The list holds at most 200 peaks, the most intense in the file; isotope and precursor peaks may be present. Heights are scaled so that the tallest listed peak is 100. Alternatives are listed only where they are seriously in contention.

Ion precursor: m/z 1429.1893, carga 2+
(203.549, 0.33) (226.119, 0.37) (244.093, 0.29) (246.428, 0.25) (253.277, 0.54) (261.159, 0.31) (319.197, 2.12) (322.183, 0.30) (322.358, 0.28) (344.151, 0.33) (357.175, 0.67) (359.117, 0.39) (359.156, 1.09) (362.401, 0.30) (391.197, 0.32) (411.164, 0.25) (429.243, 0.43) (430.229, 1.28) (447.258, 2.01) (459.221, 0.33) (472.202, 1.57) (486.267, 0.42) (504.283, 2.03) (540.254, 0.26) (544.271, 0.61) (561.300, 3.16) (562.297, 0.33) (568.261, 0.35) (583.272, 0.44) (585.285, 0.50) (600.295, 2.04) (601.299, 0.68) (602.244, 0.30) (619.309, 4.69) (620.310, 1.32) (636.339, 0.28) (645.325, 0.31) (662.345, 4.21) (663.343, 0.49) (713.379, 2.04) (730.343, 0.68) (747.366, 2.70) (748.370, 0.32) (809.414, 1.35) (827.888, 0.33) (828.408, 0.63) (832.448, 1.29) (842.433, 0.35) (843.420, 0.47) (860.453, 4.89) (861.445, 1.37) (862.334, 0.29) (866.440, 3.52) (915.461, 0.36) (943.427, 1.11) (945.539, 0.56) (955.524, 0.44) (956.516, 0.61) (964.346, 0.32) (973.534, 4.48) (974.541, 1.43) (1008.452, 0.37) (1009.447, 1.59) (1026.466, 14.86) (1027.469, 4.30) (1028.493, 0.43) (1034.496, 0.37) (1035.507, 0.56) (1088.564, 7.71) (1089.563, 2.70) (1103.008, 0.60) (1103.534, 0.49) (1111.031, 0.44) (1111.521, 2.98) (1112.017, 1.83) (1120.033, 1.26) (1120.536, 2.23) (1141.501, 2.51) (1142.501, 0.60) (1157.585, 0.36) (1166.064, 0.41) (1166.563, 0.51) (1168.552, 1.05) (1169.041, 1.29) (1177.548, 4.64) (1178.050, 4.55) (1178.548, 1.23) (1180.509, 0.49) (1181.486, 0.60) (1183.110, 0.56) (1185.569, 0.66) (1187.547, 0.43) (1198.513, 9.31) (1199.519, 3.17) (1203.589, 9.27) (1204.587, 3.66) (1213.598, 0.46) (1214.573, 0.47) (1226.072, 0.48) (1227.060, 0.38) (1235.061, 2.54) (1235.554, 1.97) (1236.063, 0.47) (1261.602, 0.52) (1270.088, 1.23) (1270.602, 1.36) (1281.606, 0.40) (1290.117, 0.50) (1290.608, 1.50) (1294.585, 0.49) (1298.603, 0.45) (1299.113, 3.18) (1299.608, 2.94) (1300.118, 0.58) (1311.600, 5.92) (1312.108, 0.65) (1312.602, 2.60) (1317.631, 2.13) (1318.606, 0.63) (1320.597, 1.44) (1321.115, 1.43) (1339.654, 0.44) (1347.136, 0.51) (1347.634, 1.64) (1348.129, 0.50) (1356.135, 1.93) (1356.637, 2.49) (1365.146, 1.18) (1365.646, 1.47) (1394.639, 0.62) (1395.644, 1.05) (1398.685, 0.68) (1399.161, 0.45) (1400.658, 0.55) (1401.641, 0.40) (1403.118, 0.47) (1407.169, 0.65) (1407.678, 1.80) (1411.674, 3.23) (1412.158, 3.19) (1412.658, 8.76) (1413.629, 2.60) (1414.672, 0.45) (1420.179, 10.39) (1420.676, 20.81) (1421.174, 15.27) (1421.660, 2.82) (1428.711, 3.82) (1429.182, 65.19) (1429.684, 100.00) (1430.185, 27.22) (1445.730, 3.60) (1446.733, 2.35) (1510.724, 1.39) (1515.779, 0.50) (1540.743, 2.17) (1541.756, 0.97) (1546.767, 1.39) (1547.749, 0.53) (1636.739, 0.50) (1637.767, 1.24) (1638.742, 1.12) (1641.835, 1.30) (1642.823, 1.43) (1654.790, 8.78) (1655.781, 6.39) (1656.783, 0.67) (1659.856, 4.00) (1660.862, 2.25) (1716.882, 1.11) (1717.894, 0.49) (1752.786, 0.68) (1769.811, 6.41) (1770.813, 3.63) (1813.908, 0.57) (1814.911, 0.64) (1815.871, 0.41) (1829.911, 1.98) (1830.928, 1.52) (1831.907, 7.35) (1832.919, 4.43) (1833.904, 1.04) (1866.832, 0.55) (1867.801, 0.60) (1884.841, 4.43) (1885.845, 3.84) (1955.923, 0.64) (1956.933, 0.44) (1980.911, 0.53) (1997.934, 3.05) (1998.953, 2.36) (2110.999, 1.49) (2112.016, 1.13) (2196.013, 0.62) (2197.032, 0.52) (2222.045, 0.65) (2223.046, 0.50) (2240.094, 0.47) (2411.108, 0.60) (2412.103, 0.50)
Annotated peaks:
y(3) +TAK 319.197
y(4) +Q 447.258
y(5) +N 561.300
y(6) +T 662.345
y(7) +F 809.414
y(8) +G 866.440
y(9) +C(+57.02) 1026.466
y(10) +D 1141.501
y(11) +G 1198.513
y(12) +L 1311.600
y(13) +T 1412.658
y(14) +K 1540.743
y(15) +N 1654.790
y(15) 2+ 827.888
y(16) +D 1769.811
y(17) +D 1884.841
y(18) +L 1997.934
y(19) +L 2110.999
y(20) 2+ +Q 1120.033
y(21) 2+ +D 1177.548
y(22) 2+ +D 1235.061
y(23) 2+ +K 1299.113
b(2) +LF 261.159
b(4) +KD 504.283
b(5) +D 619.309
b(6) +Q 747.366
b(7) +L 860.453
b(8) +L 973.534
b(9) +D 1088.564
b(10) +D 1203.589
b(11) +N 1317.631
b(12) +K 1445.730
b(13) +T 1546.767
b(14) +L 1659.856
b(15) +G 1716.882
b(16) +D 1831.907
b(19) +C(+57.02)GF 2196.013
b(21) +TN 2411.108
b(22) 2+ +Q 1270.088
b(24) 2+ +TA 1356.135
y(4)-H2O 429.243
y(4)-NH3 430.229
y(5)-NH3 544.271
y(6)-NH3 645.325
y(9)-H2O 1008.452
y(9)-NH3 1009.447
y(11)-H2O 1180.509
y(11)-NH3 1181.486
y(12)-NH3 1294.585
y(13)-H2O 1394.639
y(15)-NH3 1637.767
y(16)-NH3 1752.786
y(17)-H2O 1866.832
y(17)-NH3 1867.801
y(18)-NH3 1980.911
y(20)-NH3 2222.045
y(20)-H2O 2+ 1111.031
y(20)-NH3 2+ 1111.521
y(21)-H2O 2+ 1168.552
y(22)-H2O 2+ 1226.072
y(23)-H2O 2+ 1290.117
y(23)-NH3 2+ 1290.608
b(4)-H2O 486.267
b(6)-NH3 730.343
b(7)-H2O 842.433
b(7)-NH3 843.420
b(8)-H2O 955.524
b(8)-NH3 956.516
b(10)-H2O 1185.569
b(14)-H2O 1641.835
b(16)-H2O 1813.908
b(24)-H2O 2+ 1347.136
b(24)-NH3 2+ 1347.634
a(8) 945.539
prec-H2O 2+ 1420.179
prec-NH3 2+ 1420.676
prec 2+ 1429.182
internal-DQ 244.093
internal-DQL 357.175
internal-DDQ 359.117
internal-KDD 359.156
internal-FKD 391.197
internal-DNKT 459.221
internal-DDQL 472.202
b(5) isotope 620.310
y(6) isotope 663.343
b(6) isotope 748.370
b(8) isotope 974.541
y(9) isotope 1027.469
b(9) isotope 1089.563
y(20)-NH3 2+ isotope 1112.017
y(20) 2+ isotope 1120.536
y(10) isotope 1142.501
y(21) 2+ isotope 1178.050
y(21) 2+ 2nd isotope 1178.548
y(11) isotope 1199.519
b(10) isotope 1204.587
y(22) 2+ isotope 1235.554
y(22) 2+ 2nd isotope 1236.063
y(23) 2+ isotope 1299.608
y(23) 2+ 2nd isotope 1300.118
y(12) isotope 1312.602
b(24)-NH3 2+ isotope 1348.129
b(24) 2+ isotope 1356.637
prec-NH3 2+ isotope 1421.174
prec 2+ isotope 1429.684
prec 2+ 2nd isotope 1430.185
b(12) isotope 1446.733
y(14) isotope 1541.756
y(15) isotope 1655.781
y(15) 2nd isotope 1656.783
b(14) isotope 1660.862
b(15) isotope 1717.894
y(16) isotope 1770.813
b(16)-H2O isotope 1814.911
b(16) isotope 1832.919
y(17) isotope 1885.845
y(18) isotope 1998.953
y(19) isotope 2112.016
b(19) isotope 2197.032
y(20)-NH3 isotope 2223.046
b(21) isotope 2412.103
Best match: LFKDDQLLDDNKTLGDC(+57.02)GFTNQTAK
ID confidence: 99%
Alternative assignments: none in contention
Modifications: carbamidomethylation on C17; Molecular formula: C122H193N33O44S; Monoisotopic mass: 2856.3600 Da; Error: +1.4 ppm; Explained intensity: 88%; Cleavages seen: 22 of 24; Measured neutral mass: 2856.364 Da; Order taken from the database: L1-F2, T23-A24

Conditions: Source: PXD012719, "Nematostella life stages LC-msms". The biological source of the sample is Nematostella vectensis. Protease: trypsin. Instrument = Q Exactive; fragmentation = HCD.